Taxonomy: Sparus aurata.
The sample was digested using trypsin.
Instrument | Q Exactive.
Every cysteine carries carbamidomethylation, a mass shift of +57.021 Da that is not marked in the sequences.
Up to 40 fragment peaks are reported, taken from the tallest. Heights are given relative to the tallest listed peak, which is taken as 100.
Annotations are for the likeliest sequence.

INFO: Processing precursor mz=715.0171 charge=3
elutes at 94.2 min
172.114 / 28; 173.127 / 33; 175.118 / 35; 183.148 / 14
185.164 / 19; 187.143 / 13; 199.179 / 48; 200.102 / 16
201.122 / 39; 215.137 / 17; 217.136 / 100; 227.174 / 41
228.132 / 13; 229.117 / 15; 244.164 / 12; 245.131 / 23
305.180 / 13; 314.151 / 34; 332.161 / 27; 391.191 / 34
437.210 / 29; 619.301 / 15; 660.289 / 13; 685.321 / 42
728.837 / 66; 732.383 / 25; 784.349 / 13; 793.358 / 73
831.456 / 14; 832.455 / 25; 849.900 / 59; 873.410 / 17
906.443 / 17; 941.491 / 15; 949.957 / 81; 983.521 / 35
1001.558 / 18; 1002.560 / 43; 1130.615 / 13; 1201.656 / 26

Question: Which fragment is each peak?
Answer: internal-IS-CO (173.127), y1 (175.118), internal-LL-CO (199.179), internal-IS (201.122), a2 (217.136), internal-LL (227.174), internal-NI (228.132), b2 (245.131), b3-H2O (314.151), b3 (332.161), y3 (391.191), y8++ (437.210), y6 (660.289), y13++ (685.321), y14++ (728.837), y15-H2O++ (784.349), y15++ (793.358), y16++ (849.900), y8 (873.410), y17++ (906.443), y18++ (949.957)

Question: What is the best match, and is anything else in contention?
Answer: MISLLESPNIGDGRPGDSER
Conf.: 99%

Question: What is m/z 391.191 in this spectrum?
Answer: mz=391.191; ion=y3; description=the last 3 residues (SER), charge 1+

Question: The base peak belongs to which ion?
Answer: That's a2 at m/z 217.136, in other words the first 2 residues (MI), charge 1+, minus CO.